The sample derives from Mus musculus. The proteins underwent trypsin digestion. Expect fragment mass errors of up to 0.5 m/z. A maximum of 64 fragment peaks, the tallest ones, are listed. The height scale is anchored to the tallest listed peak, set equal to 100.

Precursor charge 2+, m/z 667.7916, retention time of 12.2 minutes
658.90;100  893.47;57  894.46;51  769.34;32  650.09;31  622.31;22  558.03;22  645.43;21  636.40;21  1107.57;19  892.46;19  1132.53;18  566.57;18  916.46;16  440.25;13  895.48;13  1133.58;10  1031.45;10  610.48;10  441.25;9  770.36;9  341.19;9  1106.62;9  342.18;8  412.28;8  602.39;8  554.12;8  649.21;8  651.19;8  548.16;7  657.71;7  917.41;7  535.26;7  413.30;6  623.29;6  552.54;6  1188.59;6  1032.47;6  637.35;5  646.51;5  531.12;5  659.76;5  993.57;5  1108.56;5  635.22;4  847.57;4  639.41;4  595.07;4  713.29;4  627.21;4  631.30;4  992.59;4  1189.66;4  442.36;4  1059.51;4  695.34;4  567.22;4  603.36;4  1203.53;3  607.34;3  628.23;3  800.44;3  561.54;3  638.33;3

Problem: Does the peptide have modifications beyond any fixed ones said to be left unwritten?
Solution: Yes, it carries carbamidomethylation on C8.

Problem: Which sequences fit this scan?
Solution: MATDFFSC[+57.0215]VEK (prob. 99%)

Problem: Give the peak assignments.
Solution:
535.26	y4
548.16	b5-H2O
602.39	y10²⁺
622.31	y5
623.29	y5 isotope
658.90	precursor-H2O²⁺
695.34	b6-H2O
713.29	b6
769.34	y6
770.36	y6 isotope
800.44	b7
916.46	y7
917.41	y7 isotope
1031.45	y8
1032.47	y8 isotope
1059.51	b9
1132.53	y9
1133.58	y9 isotope
1188.59	b10
1189.66	b10 isotope
1203.53	y10

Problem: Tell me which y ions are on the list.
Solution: y4, y5, y6, y7, y8, y9 and y10.

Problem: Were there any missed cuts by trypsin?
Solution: It has none.

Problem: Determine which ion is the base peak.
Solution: m/z 658.90 is due to precursor-H2O²⁺, that is, the whole peptide after loss of water.

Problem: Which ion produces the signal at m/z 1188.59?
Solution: The m/z 1188.59 peak is b10, meaning the first 10 residues (MATDFFSCVE), charge 1+.